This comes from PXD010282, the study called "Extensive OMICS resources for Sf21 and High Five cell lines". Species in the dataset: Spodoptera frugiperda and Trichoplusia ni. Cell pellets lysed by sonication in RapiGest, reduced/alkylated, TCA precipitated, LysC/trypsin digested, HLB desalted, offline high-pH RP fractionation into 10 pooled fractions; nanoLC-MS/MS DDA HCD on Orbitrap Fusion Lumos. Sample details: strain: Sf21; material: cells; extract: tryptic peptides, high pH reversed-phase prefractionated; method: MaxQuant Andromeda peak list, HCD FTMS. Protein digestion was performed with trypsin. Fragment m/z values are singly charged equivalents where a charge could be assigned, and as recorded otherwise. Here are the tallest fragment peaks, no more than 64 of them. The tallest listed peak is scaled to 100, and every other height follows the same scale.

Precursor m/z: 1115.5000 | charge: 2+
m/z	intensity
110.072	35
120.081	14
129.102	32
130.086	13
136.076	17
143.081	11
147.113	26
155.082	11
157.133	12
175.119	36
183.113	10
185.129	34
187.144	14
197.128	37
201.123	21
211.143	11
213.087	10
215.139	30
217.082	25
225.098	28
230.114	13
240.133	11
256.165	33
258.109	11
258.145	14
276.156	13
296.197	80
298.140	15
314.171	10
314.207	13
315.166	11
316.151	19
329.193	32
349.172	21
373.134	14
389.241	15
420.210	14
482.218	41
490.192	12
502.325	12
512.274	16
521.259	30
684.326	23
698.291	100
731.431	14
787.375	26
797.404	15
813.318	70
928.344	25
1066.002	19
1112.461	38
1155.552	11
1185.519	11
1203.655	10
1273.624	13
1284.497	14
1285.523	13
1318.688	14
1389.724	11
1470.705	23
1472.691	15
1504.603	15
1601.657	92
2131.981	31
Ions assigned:
120.08 imm F
136.08 imm Y
155.08 internal PG
157.13 internal AI-CO
175.12 y1
183.11 internal TV-H2O
185.13 internal AI
187.14 a2
197.13 b2-H2O
201.12 internal TV
215.14 b2
217.08 internal DT
296.20 b3-H2O
298.14 internal VDT-H2O
314.17 internal VVD
314.21 b3
316.15 internal VDT
482.22 y3
490.19 internal PGYGD
698.29 y5
813.32 y6
928.34 y7
1112.46 y9
1504.60 y13
1601.66 y14
Suggested sequence: LTVVDTPGYGDAIDN[Deamidated]TDC[Carbamidomethyl]FR
P(correct): 99%
PTMs: deamidation on N15 and carbamidomethylation on C18; Calculated mass: 2228.9896 Da; Share of listed intensity explained: 53%; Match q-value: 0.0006; Precursor neutral mass: 2228.985 Da; Residues the ladder does not order: L1-T2, V4-T6, G8-D11, A12-I13, T16-D17, C18-F19